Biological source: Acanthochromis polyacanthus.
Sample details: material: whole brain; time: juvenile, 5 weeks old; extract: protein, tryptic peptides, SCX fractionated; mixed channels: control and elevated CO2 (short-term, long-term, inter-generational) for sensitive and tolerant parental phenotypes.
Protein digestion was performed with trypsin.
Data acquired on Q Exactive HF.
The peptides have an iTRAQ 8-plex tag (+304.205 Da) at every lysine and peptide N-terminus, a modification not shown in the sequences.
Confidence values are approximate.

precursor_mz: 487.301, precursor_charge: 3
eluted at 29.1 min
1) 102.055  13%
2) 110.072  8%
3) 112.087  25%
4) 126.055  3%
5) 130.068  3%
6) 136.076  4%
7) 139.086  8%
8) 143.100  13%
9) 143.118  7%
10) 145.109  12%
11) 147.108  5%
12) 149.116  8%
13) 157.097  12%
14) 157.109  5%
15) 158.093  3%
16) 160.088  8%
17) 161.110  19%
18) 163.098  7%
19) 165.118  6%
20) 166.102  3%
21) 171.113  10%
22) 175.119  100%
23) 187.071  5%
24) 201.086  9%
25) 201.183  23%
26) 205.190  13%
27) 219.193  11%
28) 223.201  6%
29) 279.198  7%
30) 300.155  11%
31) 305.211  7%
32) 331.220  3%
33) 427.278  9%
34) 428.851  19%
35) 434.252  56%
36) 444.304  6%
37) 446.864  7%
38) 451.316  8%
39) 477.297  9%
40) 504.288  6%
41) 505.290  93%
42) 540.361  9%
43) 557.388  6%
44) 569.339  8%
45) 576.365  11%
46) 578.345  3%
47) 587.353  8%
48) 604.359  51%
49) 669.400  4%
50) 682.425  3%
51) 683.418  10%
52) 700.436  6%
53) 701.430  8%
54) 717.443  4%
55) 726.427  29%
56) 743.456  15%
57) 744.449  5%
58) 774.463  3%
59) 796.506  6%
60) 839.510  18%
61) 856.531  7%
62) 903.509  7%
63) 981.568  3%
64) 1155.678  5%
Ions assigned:
y1 +R: 175.119
y2 +R: 331.220
y3 +L: 444.304
y4 +L: 557.388
y4^2: 279.198
y6 +GE: 743.456
y7 +L: 856.531
b1 +E: 434.252
b2 +A: 505.290
b3 +V: 604.359
b4 +L: 717.443
b5 +G: 774.463
b6 +E: 903.509
y1-H2O: 157.109
y1-NH3: 158.093
y3-NH3: 427.278
y4-NH3: 540.361
y5-NH3: 669.400
y6-NH3: 726.427
y7-NH3: 839.510
a2: 477.297
a3: 576.365
int. AV-CO: 143.118
int. AV: 171.113
int. GE: 187.071
int. LGE: 300.155
imm(E): 102.055
imm(R-NH3): 112.087
cleaved tag: 305.211
Best match: EAVLGELLRR - 99%
Share of listed intensity explained: 65%
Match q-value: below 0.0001
Measured neutral mass: 1458.881 Da